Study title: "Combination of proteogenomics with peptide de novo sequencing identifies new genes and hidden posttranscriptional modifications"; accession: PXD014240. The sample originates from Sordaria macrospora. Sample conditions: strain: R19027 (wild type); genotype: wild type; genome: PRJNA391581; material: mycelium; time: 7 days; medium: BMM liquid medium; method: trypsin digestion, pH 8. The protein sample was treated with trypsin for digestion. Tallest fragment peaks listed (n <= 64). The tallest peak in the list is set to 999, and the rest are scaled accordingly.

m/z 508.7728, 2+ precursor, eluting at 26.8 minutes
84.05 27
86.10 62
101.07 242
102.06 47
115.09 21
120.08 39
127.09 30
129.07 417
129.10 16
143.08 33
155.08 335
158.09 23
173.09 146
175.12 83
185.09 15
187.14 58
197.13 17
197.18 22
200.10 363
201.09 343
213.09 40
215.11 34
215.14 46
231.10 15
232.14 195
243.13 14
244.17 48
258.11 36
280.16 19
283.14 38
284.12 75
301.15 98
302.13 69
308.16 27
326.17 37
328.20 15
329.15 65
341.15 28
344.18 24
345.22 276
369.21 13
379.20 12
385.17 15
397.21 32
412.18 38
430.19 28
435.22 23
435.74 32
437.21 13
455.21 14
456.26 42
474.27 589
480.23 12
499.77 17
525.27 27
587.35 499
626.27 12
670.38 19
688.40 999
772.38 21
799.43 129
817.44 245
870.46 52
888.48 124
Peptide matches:
1) GAAETIEIGR: high
Modifications: none; Molecular formula: C42H73N13O16; Precursor error: +1.2 ppm; Share of listed intensity explained: 87%; Bond coverage: 8 of 9; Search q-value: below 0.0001; Measured neutral mass: 1015.531 Da; Stretches of unproven order: G1-A2
Identified fragments: imm(E-H2O) at 84.05; imm(L/I) at 86.10; a2 at 101.07; imm(E) at 102.06; int(AA-CO) at 115.09; b2 at 129.07; int(AA) at 143.08; y1-NH3 at 158.09; int(AE-CO) at 173.09; y1 at 175.12; int(TI-CO) at 187.14; int(TI-H2O) at 197.13; b3 at 200.10; int(AE) at 201.09; int(ET-H2O) at 213.09; y2-NH3 at 215.11; int(TI) at 215.14; int(ET) at 231.10; y2 at 232.14; int(IE) at 243.13; int(AET-H2O) at 284.12; a4 at 301.15; int(AET) at 302.13; int(ETI-H2O) at 326.17; y3-NH3 at 328.20; b4 at 329.15; int(ETI) at 344.18; y3 at 345.22; b5-H2O at 412.18; b5 at 430.19; y8-H2O^2 at 435.74; y4-H2O at 456.26; y4 at 474.27; prec-H2O^2 at 499.77; b6-H2O at 525.27; y5 at 587.35; y6 at 688.40; y7-H2O at 799.43; y7 at 817.44; y8-H2O at 870.46; y8 at 888.48